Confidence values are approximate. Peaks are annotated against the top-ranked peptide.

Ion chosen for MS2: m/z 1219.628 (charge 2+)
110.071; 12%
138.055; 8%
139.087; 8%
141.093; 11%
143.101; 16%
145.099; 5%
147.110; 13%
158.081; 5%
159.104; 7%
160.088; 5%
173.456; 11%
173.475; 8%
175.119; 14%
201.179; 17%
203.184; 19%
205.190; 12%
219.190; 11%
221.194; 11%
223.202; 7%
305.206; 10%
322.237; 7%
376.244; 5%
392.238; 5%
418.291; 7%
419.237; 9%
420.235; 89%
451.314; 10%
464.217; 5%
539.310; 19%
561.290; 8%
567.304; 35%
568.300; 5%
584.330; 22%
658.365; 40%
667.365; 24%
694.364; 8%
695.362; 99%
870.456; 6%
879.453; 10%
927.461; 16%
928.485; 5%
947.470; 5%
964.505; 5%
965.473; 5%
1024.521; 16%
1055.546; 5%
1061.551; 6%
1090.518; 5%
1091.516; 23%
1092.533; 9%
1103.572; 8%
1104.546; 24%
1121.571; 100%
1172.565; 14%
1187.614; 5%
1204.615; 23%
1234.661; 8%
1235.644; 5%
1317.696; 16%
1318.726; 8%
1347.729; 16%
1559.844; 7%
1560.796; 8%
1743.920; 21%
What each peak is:
ion	m/z
y1	175.119
y5	658.365
y7	870.456
y8	927.461
y9	1024.521
y10	1121.571
y10++	561.290
y11	1234.661
y12	1347.729
y14	1559.844
y16	1743.920
b1	420.235
b2	567.304
b3	695.362
b5	879.453
b7	1091.516
b8	1204.615
b9	1317.696
y10-H2O	1103.572
y10-NH3	1104.546
a1	392.238
a2	539.310
a3	667.365
internal PPGPD	464.217
Rank 1: [+304.2054]-DFQPSPDLIPPGPDVQQQR (0.99)
PTMs: an iTRAQ 8-plex tag on the N-terminus
Formula: C101[13C]7H168N29[15N]O34
Monoisotopic mass: 2437.2544 Da
Explained intensity: 64%
Bonds covered: 12 of 18
Precursor neutral mass: 2437.241 Da
Order not shown by the fragments: P4-S5, P6-D7, P13-D14, V15-Q18

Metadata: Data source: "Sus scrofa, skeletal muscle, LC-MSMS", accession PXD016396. Sample species: Sus scrofa domesticus. Cleavage enzyme: trypsin. Spectra from Orbitrap Fusion, fragmentation method HCD.